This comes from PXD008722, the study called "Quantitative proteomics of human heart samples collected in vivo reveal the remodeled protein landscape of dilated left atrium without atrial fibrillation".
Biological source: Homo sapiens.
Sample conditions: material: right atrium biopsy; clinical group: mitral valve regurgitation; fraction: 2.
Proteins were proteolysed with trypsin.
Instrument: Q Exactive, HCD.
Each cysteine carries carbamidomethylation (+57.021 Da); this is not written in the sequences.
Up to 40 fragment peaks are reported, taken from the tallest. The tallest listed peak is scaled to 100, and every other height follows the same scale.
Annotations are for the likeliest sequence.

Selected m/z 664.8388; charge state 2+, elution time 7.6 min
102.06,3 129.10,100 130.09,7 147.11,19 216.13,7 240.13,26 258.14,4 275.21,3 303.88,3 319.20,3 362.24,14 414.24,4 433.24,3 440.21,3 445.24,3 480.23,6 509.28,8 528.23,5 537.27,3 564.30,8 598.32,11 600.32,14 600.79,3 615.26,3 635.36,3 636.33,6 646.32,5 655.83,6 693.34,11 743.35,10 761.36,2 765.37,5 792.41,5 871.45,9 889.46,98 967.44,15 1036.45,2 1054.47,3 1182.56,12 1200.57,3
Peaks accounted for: {"147.11": "y1", "275.21": "y2", "362.24": "y3", "564.30": "y5", "693.34": "y6", "792.41": "y7", "889.46": "y8", "445.24": "y8^2", "509.28": "y9^2", "440.21": "b4", "537.27": "b5", "636.33": "b6", "765.37": "b7", "967.44": "b9", "1054.47": "b10", "1182.56": "b11", "129.10": "y1-H2O", "130.09": "y1-NH3", "871.45": "y8-H2O", "600.32": "y11-H2O^2", "1036.45": "b10-H2O", "655.83": "parent-H2O^2", "216.13": "internal SK", "240.13": "internal EK-H2O", "258.14": "internal EK", "528.23": "internal PVESD", "615.26": "internal PVESDS", "102.06": "immonium E"}
First choice: [-17.0265]-QAEKPVESDSKK 0.99
PTMs: cyclisation to pyroglutamate on the N-terminus; Calculated monoisotopic mass: 1327.6620 Da; Precursor error: +0.8 ppm; Matched intensity: 88%; Bond coverage: 8 of 11; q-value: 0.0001; Measured neutral mass: 1327.663 Da